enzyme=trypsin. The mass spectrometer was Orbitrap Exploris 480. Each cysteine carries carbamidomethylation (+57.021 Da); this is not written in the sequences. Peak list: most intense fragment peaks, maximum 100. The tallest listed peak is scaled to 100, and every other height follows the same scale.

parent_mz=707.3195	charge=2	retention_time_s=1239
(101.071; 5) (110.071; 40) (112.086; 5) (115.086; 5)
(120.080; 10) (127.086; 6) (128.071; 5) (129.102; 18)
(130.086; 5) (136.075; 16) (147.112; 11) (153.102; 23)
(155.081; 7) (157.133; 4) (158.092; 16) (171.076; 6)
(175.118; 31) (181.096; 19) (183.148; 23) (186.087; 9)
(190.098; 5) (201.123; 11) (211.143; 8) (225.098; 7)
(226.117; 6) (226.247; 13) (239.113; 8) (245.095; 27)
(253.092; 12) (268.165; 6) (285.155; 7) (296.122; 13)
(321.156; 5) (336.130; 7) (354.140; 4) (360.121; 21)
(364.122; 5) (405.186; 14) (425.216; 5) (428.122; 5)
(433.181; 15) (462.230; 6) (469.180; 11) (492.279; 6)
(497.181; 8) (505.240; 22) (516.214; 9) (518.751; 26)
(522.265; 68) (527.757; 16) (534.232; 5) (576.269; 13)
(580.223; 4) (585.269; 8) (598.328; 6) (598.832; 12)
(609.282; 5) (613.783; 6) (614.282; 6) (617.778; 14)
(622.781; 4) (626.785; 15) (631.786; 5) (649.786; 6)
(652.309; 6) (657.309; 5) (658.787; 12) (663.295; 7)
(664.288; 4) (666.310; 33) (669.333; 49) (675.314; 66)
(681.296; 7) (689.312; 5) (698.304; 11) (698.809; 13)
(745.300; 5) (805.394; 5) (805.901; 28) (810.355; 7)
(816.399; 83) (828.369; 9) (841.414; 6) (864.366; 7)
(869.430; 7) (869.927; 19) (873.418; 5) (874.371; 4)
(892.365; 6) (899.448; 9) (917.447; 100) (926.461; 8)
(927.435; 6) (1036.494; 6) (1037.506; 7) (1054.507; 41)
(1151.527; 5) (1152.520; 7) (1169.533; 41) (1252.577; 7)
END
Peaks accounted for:
y1 +R	175.12
y3 +SY	425.22
y4 +P	522.27
y5 +F	669.33
y6 +F	816.40
y7 +T	917.45
y8 +H	1054.51
y8^2	527.76
y9 +D	1169.53
y9^2	585.27
y10^2 +M(+15.99)	658.79
b2 +PM(+15.99)	245.10
b3 +D	360.12
b4 +H	497.18
b6 +TF	745.30
b7 +F	892.37
y1-NH3	158.09
y2-NH3	321.16
y4-NH3	505.24
y5-NH3	652.31
y8-H2O	1036.49
y8-H2O^2	518.75
y9-H2O	1151.53
y9-H2O^2	576.27
y10-CH4SO	1252.58
y10-CH4SO^2	626.79
y10-H2O^2	649.79
b2-CH4SO	181.10
b3-CH4SO	296.12
b4-CH4SO	433.18
b5-CH4SO	534.23
b6-CH4SO	681.30
b7-CH4SO	828.37
a7	864.37
p-CH4SO^2	675.31
p-H2O^2	698.30
internal-DH-CO	225.10
internal-HT	239.11
internal-DH	253.09
internal-DHT-H2O	336.13
internal-DHT	354.14
immonium H	110.07
immonium R-NH3	112.09
immonium F	120.08
immonium Y	136.08
p-H2O^2 isotope	698.81
y8-H2O isotope	1037.51
First choice: PM(+15.99)DHTFFPSYR
Confidence: highly likely, 95%
Other contenders: P(+15.99)MDHTFFPSYR (less likely, 5%)
Too few site-determining ions to place the modification firmly.
Theoretical neutral mass: 1412.6183 Da | Mass error: +4.3 ppm | Explained intensity: 67% | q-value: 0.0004 | Peptide ends: one end was not made by the enzyme | Order taken from the database: S9-Y10